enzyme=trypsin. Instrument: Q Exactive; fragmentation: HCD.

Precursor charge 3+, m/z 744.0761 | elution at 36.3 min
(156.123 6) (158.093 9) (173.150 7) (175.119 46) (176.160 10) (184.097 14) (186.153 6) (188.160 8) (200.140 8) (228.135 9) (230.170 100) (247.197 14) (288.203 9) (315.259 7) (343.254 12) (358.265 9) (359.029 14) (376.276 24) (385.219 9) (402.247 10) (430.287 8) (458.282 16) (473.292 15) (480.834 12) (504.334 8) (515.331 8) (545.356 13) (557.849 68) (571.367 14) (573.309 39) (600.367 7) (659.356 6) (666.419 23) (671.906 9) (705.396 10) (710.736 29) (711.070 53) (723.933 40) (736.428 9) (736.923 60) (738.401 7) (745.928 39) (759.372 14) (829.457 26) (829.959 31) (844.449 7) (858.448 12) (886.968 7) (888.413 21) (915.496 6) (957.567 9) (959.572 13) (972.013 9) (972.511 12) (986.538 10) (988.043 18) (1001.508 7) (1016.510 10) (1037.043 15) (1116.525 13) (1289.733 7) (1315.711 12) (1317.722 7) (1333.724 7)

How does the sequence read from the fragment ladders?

The neutral mass is 2229.206 Da for the 3+ precursor at m/z 744.0761.

The y series goes from the C-terminus, and its starting value is water plus a proton (19.018):
y1 175.119: +156.101 = R
y2 288.203: +113.084 = L/I
y3 402.247: +114.044 = N
y4 515.331: +113.084 = L/I
What is left from the last y ion to MH+: 1714.88 = an unread stretch

b ions in order from the N-terminus, measured from a proton (1.007):
b 458.282: +457.275 = possibly D + L/I, or E + V, or M + P, after taking off the terminal +229.16
b 573.309: +115.027 = D
b 759.372: +186.063 = possibly W, or A + D, or E + G
b 888.413: +129.041 = E
b 1001.508: +113.095 = L/I
b 1116.525: +115.017 = D

From b 1116.525, y 515.331 and the neutral mass: 599.37 = an unread stretch

Result: (457.275 Da)D(186.063 Da)ELD(599.37 Da)LNLR, incomplete where a mass is shown. L stands for leucine or isoleucine, which have the same mass.

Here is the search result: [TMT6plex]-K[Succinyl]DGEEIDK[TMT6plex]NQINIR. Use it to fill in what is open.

The gap of 457.275 is [TMT6plex]-K[Succinyl], calculated 457.274.
The gap of 186.063 is GE, calculated 186.064.
The gap of 599.37 is K[TMT6plex]NQ, calculated 599.359.
Whole peptide: calculated 2229.201 Da, measured 2229.206.

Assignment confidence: 0.90
Ions assigned: 158.093 -> y1-NH3 | 175.119 -> y1 | 230.170 -> tag ion | 288.203 -> y2 | 385.219 -> y3-NH3 | 402.247 -> y3 | 430.287 -> a1 | 458.282 -> b1 | 515.331 -> y4 | 557.849 -> y7^2+ | 573.309 -> b2 | 600.367 -> internal K[TMT6plex]NQ | 671.906 -> y9^2+ | 736.428 -> y10^2+ | 738.401 -> prec-NH3^3+ | 759.372 -> b4 | 829.457 -> y12^2+ | 829.959 -> y12^2+ M+1 | 858.448 -> b10^2+ | 886.968 -> y13^2+ | 888.413 -> b5 | 972.013 -> b12^2+ | 972.511 -> b12^2+ M+1 | 1001.508 -> b6 | 1116.525 -> b7